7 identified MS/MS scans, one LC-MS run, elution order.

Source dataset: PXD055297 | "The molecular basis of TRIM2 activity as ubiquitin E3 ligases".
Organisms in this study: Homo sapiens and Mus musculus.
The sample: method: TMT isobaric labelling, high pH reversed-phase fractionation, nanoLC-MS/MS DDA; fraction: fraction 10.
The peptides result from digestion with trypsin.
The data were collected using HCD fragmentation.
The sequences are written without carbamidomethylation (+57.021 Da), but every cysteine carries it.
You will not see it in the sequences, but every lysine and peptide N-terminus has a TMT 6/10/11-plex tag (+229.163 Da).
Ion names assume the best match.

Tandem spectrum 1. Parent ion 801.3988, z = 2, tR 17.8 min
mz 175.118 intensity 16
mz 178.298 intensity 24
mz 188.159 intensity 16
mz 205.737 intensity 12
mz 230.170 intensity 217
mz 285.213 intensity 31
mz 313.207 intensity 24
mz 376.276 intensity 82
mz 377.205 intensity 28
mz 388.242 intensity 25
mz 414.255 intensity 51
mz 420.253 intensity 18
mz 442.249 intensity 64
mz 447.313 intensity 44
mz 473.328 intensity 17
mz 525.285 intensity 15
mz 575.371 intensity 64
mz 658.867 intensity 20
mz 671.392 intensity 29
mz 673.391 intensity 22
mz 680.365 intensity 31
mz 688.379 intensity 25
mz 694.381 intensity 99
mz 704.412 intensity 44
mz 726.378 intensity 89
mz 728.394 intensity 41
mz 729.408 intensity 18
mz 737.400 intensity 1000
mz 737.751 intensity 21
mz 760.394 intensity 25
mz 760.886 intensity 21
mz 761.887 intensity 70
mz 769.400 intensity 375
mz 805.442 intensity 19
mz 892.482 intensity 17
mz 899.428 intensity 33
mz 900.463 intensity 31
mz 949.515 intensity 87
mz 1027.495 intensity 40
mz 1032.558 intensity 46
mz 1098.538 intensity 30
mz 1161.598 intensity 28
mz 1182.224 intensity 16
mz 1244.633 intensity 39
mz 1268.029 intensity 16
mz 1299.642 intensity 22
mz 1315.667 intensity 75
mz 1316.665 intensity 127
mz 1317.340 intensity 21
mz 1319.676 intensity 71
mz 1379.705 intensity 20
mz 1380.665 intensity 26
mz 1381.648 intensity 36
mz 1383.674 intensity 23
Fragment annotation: {"376.276": "y1", "447.313": "y2", "575.371": "y3", "704.412": "y4", "949.515": "y7", "377.205": "b1", "1032.558": "y8-64", "1161.598": "y9-64", "442.249": "b2-64", "769.400": "parent-64^2+", "230.170": "whole tag"}
Putative peptide: M(ox)EM(ox)GSTEQAK [0.90]
Modifications: oxidation on M1 and oxidation on M3; Bonds covered: 6 of 9

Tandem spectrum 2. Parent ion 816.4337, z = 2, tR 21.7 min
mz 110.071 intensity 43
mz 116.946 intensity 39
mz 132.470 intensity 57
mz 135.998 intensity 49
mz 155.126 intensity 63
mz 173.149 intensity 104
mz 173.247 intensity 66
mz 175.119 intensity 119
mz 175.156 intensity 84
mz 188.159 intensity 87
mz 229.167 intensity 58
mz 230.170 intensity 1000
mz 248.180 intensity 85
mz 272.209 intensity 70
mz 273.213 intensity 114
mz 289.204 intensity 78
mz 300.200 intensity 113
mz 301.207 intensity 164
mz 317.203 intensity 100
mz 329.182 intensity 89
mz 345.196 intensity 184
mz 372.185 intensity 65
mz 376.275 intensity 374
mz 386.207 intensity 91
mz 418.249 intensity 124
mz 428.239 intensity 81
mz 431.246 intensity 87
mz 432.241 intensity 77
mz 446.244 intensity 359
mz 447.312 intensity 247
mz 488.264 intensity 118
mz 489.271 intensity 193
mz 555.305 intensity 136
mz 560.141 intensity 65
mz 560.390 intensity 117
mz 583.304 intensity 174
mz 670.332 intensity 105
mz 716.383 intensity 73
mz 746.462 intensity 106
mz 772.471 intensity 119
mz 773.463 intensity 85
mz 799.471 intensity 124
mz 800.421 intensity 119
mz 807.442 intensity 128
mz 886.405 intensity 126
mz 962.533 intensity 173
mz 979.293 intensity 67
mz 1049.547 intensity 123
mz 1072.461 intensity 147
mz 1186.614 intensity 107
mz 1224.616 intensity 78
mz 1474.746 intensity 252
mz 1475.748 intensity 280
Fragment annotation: {"376.275": "y1", "447.312": "y2", "560.390": "y3", "746.462": "y5", "962.533": "y7", "1049.547": "y8", "1186.614": "y9", "317.203": "b1", "446.244": "b2", "583.304": "b3", "670.332": "b4", "886.405": "b6", "1072.461": "b8", "428.239": "b2-18", "289.204": "a1", "418.249": "a2", "555.305": "a3", "807.442": "parent-18^2+", "110.071": "imm H", "230.170": "whole tag"}
Putative peptide: SEHSSEGELAK [0.99]
Modifications: only the fixed ones; Bonds covered: 8 of 10

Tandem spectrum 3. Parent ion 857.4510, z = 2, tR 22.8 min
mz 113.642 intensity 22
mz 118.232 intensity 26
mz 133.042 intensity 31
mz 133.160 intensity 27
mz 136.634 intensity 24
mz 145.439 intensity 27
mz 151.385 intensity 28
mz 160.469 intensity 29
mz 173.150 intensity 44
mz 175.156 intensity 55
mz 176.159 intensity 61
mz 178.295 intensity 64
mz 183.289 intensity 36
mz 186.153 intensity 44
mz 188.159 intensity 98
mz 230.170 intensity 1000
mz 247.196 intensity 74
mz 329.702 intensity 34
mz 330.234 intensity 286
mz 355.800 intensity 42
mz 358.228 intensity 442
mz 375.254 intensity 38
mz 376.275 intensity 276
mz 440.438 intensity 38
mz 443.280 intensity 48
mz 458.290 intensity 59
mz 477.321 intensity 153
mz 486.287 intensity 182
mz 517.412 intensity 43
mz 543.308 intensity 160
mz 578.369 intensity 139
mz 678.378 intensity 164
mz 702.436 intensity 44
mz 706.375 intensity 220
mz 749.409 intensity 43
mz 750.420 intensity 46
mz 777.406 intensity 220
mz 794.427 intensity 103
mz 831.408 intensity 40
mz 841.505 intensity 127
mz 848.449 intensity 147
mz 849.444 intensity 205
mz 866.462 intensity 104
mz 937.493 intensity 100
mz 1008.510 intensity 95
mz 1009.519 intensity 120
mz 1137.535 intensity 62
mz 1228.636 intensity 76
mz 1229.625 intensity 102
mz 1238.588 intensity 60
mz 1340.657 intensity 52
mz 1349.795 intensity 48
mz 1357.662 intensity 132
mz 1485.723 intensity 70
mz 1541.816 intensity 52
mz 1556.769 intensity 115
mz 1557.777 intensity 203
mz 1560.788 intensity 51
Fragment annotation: {"376.275": "y1", "477.321": "y2", "578.369": "y3", "866.462": "y5", "937.493": "y6", "1228.636": "y9", "358.228": "b1", "486.287": "b2", "543.308": "b3", "706.375": "b4", "777.406": "b5", "848.449": "b6", "849.444": "y5-17", "831.408": "b6-17", "330.234": "a1", "458.290": "a2", "678.378": "a4", "749.409": "a5", "133.042": "imm C(cam)", "230.170": "whole tag"}
Putative peptide: QQGYAACQTTK [0.99]
Modifications: only the fixed ones; Bonds covered: 9 of 10

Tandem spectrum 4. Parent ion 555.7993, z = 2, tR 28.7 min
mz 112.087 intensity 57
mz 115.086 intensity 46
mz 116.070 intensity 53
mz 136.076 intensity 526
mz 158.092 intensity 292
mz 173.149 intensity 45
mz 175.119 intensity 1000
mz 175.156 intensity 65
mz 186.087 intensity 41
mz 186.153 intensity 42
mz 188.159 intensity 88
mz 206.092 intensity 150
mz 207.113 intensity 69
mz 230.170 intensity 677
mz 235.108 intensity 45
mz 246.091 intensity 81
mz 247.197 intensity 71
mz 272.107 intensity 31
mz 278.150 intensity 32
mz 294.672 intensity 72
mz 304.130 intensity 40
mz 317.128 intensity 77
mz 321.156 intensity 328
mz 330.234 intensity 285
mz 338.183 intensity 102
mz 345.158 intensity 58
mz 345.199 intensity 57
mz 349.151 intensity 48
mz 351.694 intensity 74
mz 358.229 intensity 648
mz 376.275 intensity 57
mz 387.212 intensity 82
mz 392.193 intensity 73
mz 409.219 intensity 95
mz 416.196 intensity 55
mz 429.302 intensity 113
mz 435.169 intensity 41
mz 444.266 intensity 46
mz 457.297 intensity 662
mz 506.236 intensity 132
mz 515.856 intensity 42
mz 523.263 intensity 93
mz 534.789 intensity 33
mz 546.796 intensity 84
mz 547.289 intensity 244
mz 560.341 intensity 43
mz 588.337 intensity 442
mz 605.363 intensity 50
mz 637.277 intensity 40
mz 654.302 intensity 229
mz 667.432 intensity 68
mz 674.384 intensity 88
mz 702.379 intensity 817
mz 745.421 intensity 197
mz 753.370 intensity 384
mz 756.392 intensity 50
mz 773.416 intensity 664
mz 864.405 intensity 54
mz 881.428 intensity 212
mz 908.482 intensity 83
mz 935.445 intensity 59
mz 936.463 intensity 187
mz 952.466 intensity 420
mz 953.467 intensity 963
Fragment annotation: {"175.119": "y1", "338.183": "y2", "409.219": "y3", "523.263": "y4", "654.302": "y5", "753.370": "y6", "358.229": "b1", "457.297": "b2", "588.337": "b3", "702.379": "b4", "773.416": "b5", "158.092": "y1-17", "321.156": "y2-17", "392.193": "y3-17", "506.236": "y4-17", "637.277": "y5-17", "756.392": "b5-17", "330.234": "a1", "429.302": "a2", "560.341": "a3", "674.384": "a4", "745.421": "a5", "546.796": "parent-18^2+", "547.289": "parent-17^2+", "186.087": "int. NA", "207.113": "int. AY-28", "235.108": "int. AY", "246.091": "int. MN", "317.128": "int. MNA", "345.158": "int. VMN", "349.151": "int. NAY", "416.196": "int. VMNA", "112.087": "imm R-17", "136.076": "imm Y", "230.170": "whole tag"}
Putative peptide: QVMNAYR [0.99]
Modifications: only the fixed ones; Bonds covered: 6 of 6

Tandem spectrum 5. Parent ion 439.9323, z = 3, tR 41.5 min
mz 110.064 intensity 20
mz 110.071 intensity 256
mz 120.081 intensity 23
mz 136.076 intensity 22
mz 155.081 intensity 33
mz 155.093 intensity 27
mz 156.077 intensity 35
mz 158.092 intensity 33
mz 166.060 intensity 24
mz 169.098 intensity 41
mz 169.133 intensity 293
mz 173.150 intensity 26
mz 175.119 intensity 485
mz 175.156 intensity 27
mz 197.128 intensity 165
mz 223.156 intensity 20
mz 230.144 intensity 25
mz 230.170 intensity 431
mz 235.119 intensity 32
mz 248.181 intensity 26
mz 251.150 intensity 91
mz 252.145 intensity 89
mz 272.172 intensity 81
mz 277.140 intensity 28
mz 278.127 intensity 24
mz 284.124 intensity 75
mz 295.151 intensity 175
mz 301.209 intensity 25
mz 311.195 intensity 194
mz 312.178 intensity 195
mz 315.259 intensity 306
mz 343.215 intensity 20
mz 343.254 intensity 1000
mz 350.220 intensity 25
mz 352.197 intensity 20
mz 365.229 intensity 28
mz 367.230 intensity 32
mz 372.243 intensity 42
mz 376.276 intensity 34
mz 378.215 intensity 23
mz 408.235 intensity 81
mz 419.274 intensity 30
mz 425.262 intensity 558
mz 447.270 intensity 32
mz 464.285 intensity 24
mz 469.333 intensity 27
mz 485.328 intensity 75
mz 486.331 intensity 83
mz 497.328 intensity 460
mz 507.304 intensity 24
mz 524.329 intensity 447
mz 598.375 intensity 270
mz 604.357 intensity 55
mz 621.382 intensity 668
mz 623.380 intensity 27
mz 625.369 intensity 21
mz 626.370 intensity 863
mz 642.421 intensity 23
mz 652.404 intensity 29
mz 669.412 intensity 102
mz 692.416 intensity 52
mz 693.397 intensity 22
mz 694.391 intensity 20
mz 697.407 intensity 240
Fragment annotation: {"175.119": "y1", "312.178": "y2", "425.262": "y3", "524.329": "y4", "621.382": "y5", "311.195": "y5^2+", "692.416": "y6", "343.254": "b1", "497.328": "b3", "626.370": "b4", "697.407": "b5", "158.092": "y1-17", "295.151": "y2-17", "408.235": "y3-17", "507.304": "y4-17", "604.357": "y5-17", "315.259": "a1", "469.333": "a3", "598.375": "a4", "669.412": "a5", "155.081": "int. PG", "169.098": "int. AP", "169.133": "int. PV-28", "197.128": "int. PV", "223.156": "int. IH-28", "251.150": "int. IH", "284.124": "int. PGE", "350.220": "int. VIH", "447.270": "int. PVIH", "110.071": "imm H", "230.170": "whole tag"}
Putative peptide: LPGEAPVIHR [0.99]
Modifications: only the fixed ones; Bonds covered: 8 of 9

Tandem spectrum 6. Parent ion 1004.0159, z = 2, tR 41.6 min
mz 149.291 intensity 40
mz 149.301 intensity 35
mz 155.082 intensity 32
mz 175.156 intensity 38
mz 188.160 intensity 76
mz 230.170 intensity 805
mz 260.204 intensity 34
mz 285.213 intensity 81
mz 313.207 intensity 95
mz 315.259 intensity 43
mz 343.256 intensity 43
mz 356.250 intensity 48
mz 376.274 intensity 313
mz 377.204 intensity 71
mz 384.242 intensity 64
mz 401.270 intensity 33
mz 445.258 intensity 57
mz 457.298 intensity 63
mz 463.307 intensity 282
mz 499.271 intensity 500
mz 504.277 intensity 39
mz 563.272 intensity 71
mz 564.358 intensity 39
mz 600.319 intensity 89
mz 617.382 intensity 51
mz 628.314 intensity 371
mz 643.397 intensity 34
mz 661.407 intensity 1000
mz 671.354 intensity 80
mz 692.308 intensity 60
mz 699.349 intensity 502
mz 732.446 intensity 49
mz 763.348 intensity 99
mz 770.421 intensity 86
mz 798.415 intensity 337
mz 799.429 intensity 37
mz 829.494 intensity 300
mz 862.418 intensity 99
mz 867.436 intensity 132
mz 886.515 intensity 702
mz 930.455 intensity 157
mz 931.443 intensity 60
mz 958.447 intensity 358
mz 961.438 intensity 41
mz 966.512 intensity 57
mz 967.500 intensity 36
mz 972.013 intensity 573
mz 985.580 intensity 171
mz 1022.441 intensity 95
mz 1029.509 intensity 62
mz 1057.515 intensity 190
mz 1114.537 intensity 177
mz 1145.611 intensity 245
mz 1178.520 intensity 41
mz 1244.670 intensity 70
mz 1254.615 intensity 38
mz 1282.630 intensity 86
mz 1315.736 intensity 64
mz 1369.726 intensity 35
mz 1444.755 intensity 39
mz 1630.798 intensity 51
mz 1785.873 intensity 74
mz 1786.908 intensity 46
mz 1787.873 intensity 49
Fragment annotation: {"376.274": "y1", "463.307": "y2", "564.358": "y3", "661.407": "y4", "732.446": "y5", "829.494": "y6", "886.515": "y7", "985.580": "y8", "1145.611": "y9", "1244.670": "y10", "1315.736": "y11", "1444.755": "y12", "1630.798": "y14", "377.204": "b1", "563.272": "b3", "692.308": "b4", "763.348": "b5", "862.418": "b6", "1022.441": "b7", "1178.520": "b9", "643.397": "y4-18", "384.242": "b2-64", "499.271": "b3-64", "628.314": "b4-64", "699.349": "b5-64", "798.415": "b6-64", "958.447": "b7-64", "1057.515": "b8-64", "1114.537": "b9-64", "1282.630": "b11-64", "972.013": "parent-64^2+", "230.170": "whole tag"}
Putative peptide: M(ox)ADEAVCVGPAPTSK [0.99]
Modifications: oxidation on M1; Bonds covered: 13 of 14

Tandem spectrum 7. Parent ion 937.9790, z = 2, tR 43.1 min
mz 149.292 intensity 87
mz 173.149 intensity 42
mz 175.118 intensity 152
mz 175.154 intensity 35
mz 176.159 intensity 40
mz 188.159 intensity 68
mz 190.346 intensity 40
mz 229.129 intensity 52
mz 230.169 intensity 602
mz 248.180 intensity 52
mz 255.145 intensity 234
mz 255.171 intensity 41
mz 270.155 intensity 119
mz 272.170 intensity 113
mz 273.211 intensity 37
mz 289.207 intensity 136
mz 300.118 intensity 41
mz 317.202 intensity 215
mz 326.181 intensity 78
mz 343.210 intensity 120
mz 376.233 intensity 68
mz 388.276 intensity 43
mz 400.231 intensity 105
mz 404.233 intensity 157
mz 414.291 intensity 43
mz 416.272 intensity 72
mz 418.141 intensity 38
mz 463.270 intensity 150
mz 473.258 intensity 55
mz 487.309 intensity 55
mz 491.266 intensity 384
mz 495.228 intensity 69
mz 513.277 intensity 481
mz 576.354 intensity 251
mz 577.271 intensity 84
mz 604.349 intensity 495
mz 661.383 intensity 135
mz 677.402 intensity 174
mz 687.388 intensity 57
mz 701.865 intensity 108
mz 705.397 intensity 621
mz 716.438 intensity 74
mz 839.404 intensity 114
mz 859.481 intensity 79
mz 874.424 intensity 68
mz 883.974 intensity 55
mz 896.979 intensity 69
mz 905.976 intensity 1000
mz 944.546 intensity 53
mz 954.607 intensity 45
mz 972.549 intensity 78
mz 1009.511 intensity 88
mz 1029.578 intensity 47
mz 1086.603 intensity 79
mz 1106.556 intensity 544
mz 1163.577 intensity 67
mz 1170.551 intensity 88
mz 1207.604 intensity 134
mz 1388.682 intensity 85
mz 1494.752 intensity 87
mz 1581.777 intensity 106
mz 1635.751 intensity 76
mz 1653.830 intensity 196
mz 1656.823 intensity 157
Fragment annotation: {"175.118": "y1", "272.170": "y2", "343.210": "y3", "577.271": "y5", "1170.551": "y12", "317.202": "b1", "404.233": "b2", "491.266": "b3", "604.349": "b4", "705.397": "b5", "859.481": "b7", "972.549": "b8", "1029.578": "b9", "1086.603": "b10", "255.145": "y2-17", "326.181": "y3-17", "513.277": "y5-64", "839.404": "y9-64", "1009.511": "y11-64", "1106.556": "y12-64", "1207.604": "y13-64", "1494.752": "y16-64", "473.258": "b3-18", "687.388": "b5-18", "289.207": "a1", "376.233": "a2", "463.270": "a3", "576.354": "a4", "677.402": "a5", "905.976": "parent-64^2+", "300.118": "int. PDS", "230.169": "whole tag"}
Putative peptide: SSSLTPGLGGPDSM(ox)APR [0.99]
Modifications: oxidation on M14; Bonds covered: 13 of 16